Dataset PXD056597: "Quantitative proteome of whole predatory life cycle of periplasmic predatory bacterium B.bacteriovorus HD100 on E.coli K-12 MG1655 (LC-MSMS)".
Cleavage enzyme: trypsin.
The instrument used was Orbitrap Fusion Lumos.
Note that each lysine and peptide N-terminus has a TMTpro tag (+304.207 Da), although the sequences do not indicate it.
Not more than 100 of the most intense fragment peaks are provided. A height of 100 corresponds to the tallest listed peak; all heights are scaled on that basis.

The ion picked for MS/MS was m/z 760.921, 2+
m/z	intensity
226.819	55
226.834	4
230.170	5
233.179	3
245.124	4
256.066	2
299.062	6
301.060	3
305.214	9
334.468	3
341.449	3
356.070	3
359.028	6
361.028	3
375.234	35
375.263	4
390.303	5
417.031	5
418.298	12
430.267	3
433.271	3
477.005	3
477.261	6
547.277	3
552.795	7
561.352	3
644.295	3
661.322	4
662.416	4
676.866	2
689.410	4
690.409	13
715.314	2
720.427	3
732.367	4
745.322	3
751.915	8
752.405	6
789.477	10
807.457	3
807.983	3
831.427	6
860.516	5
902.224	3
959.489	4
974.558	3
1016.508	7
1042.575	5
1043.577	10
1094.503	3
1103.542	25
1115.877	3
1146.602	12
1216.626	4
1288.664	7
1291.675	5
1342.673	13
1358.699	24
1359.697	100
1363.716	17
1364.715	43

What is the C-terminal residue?
R, that is, arginine.

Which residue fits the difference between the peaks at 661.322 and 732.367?
Peak-to-peak difference 71.045; matches alanine (A), residue mass 71.037.

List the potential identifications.
LSGQVANGDISR
Confidence in the match: 99%

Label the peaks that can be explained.
mz,ion
245.124,y2-NH3
305.214,cleaved tag
375.234,y3
390.303,a1
418.298,b1
547.277,y5
644.295,y6-NH3
661.322,y6
662.416,a4
690.409,b4
732.367,y7
751.915,precursor-H2O 2+
752.405,precursor-NH3 2+
789.477,b5
831.427,y8
860.516,b6
959.489,y9
974.558,b7
1016.508,y10
1103.542,y11
1146.602,b9

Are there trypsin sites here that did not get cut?
Zero missed sites.

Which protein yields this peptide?
Uncharacterized protein TP-0789 domain-containing protein (Bd3159, Q6MIJ7), residues 104 to 115.

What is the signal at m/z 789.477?
m/z 789.477 is labelled b5, which refers to the first 5 residues (LSGQV), charge 1+.

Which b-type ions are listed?
b1, b4, b5, b6, b7 and b9.